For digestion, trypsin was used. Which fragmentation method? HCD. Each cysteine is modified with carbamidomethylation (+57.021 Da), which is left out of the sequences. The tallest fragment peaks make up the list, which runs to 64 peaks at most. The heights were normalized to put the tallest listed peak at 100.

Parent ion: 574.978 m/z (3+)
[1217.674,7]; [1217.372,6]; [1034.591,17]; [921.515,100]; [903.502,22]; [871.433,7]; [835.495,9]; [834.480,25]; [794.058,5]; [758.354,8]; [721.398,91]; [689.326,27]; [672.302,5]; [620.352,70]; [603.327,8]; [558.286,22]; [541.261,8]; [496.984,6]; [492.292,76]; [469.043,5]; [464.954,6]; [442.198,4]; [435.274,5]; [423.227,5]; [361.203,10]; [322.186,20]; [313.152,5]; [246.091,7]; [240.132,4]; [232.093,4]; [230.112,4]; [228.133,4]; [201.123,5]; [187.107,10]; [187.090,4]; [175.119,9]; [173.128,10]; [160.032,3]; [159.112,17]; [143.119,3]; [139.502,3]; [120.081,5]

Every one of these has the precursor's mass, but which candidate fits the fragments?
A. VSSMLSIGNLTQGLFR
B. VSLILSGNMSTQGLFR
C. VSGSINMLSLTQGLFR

C: VSGSINMLSLTQGLFR. b and y ions with a match: 10 for A, 8 for B and 13 for C.

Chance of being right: 0.99
Annotation: 921.515 y8, 721.398 y6, 492.292 y4, 620.352 y5, 689.326 b7, 834.480 y7, 558.286 b6, 903.502 y8-H2O, 322.186 y2, 1034.591 y9, 159.112 a2, 173.128 int. SI-CO, 361.203 y6²⁺, 187.107 b2, 175.119 y1, 603.327 y5-NH3, 541.261 b6-NH3, 871.433 b9-H2O, 246.091 int. NM, 435.274 y3, 120.081 immonium F, 672.302 b7-NH3, 201.123 int. SI, 313.152 b4-H2O, 228.133 int. IN, 232.093 int. SGS, 230.112 int. TQ